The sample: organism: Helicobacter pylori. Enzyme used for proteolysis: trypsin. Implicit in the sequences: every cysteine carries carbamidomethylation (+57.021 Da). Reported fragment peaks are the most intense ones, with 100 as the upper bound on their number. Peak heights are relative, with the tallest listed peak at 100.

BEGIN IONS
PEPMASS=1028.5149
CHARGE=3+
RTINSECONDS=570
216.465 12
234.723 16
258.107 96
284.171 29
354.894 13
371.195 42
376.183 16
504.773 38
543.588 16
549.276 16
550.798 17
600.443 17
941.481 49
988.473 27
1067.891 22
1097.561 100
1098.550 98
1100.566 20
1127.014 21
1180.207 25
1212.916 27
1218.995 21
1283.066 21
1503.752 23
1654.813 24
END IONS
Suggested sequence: ENRLPDYVIACVGGGSNAIGVFSAFLNDK, 60%
Interpreted peaks:
- y3, 376.183
- y10^2, 549.276
- b9^2, 550.798
- y8, 941.481
- y10, 1097.561
- y22^2, 1098.550
- b9, 1100.566